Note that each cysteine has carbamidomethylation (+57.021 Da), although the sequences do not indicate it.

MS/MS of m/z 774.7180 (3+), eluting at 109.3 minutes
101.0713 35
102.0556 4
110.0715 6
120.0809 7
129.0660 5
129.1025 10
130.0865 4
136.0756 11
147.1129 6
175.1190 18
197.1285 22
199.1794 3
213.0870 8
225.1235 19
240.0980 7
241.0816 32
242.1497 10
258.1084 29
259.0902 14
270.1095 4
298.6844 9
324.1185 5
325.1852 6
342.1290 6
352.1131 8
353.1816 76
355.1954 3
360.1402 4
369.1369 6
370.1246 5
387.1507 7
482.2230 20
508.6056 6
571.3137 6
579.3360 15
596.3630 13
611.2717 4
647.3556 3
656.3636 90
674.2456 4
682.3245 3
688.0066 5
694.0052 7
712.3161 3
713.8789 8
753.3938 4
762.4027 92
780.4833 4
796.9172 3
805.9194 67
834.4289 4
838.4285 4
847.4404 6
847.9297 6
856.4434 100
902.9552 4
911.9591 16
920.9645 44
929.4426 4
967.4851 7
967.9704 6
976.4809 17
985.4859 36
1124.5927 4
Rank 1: (pyro)-QLQEETSPDGIMTEALPPARR (confidence 0.99)
PTMs: cyclisation to pyroglutamate on the N-terminus | Elemental formula: C98H160N28O35S | Error: +0.0 ppm | Cleavages seen: 12 of 20 | Taxon: Mus musculus | Residues the ladder does not order: Q1-L2, G10-I11, M12-E14, A15-L16, P17-R20
Peak labels:
mz,ion
101.0713,immonium Q
102.0556,immonium E
175.1190,y1
197.1285,a2
213.0870,internal PD
225.1235,b2
240.0980,internal QE-H2O
241.0816,internal EE-H2O
242.1497,internal LQ
258.1084,internal QE
259.0902,internal EE
270.1095,internal PDG
298.6844,y5++
325.1852,a3
342.1290,internal EET-H2O
353.1816,b3
360.1402,internal EET
387.1507,internal QEE
482.2230,b4
571.3137,y10++
579.3360,y5-NH3
596.3630,y5
611.2717,b5
647.3556,y12-H2O++
656.3636,y12++
712.3161,b6
713.8789,y13++
753.3938,y14-H2O++
762.4027,y14++
780.4833,y7
796.9172,y15-H2O++
805.9194,y15++
847.4404,y16-H2O++
847.9297,y16-NH3++
856.4434,y16++
911.9591,y17-H2O++
920.9645,y17++
976.4809,y18-H2O++
985.4859,y18++
1124.5927,y10-NH3

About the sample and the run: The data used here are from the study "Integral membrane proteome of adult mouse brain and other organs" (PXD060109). In terms of species, the sample is from Mus musculus. Sample conditions: genotype: wild type; material: heart; extract: integral membrane fraction (carbonate-extracted); time: adult. Proteins were digested with trypsin.